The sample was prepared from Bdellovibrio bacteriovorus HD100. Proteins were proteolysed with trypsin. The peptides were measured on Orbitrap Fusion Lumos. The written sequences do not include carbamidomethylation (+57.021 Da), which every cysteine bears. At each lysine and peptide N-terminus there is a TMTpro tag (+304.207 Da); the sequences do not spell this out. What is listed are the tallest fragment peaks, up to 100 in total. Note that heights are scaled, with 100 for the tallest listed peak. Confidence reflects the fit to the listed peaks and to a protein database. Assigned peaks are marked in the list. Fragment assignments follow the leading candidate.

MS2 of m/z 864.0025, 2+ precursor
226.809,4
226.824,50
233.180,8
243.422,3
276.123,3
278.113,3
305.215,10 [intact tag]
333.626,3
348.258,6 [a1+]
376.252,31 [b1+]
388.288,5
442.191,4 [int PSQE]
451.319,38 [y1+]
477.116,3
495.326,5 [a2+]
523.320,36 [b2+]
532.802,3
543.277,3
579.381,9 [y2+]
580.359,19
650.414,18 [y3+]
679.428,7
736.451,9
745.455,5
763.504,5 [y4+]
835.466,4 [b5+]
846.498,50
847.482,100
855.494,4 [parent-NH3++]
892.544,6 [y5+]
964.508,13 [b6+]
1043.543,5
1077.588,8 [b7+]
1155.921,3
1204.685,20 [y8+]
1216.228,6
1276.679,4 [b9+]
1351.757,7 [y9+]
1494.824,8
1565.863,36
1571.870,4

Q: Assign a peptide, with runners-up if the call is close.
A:
#1 AFPSQEIAQK [0.99]

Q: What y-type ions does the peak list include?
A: y1, y2, y3, y4, y5, y8 and y9.

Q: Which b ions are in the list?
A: b1, b2, b5, b6, b7 and b9.